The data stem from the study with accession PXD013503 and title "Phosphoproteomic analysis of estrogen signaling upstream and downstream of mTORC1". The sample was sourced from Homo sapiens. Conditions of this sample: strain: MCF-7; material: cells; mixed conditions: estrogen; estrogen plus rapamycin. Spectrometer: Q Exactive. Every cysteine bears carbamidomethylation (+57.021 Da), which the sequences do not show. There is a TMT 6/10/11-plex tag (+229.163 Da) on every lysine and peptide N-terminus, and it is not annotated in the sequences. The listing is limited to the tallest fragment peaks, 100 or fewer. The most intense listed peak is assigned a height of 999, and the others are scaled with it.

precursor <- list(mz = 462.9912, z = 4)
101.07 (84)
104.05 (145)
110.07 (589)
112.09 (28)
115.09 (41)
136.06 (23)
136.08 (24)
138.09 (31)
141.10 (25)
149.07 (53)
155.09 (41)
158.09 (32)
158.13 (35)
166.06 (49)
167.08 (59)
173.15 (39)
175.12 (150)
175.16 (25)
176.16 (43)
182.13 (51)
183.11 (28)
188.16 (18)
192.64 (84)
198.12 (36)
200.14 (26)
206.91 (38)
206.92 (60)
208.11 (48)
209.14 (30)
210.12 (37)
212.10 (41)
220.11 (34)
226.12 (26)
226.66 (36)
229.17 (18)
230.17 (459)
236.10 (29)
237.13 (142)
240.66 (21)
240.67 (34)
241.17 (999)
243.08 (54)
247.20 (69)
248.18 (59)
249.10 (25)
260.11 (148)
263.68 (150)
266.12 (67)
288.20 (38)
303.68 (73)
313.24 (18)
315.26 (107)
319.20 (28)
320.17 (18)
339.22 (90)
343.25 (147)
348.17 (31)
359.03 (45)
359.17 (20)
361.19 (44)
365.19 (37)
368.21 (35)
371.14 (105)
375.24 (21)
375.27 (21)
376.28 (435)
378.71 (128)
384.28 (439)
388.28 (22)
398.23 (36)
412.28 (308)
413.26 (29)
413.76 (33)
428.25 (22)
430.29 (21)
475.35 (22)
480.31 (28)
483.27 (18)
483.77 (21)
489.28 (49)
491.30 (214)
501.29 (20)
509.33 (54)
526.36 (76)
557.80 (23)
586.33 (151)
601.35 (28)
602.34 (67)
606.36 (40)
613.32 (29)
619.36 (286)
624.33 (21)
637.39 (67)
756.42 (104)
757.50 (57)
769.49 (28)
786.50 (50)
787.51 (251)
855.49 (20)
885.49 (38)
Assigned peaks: 376.28 = y1 +K, 491.30 = y2 +D, 619.36 = y3 +Q, 756.42 = y4 +H, 378.71 = y4++, 855.49 = y5 +V, 428.25 = y5++, 557.80 = y7++ +MQ, 343.25 = b1 +L, 601.35 = y3-H2O, 602.34 = y3-NH3, 483.27 = y6-H2O++, 483.77 = y6-NH3++, 613.32 = y8-NH3++, 412.28 = b2-H3PO4, 509.33 = b3-H3PO4, 637.39 = b4-H3PO4, 315.26 = a1, 359.17 = internal MQV, 365.19 = internal QVH, 101.07 = immonium Q, 104.05 = immonium M, 110.07 = immonium H, 230.17 = intact tag
Sequences that fit:
* LS(ph)PQMQVHQDK (prob. 0.99)
Mods: phosphorylation on S2; Monoisotopic mass: 1847.9371 Da; Bonds covered: 7 of 10; Protein's organism: Homo sapiens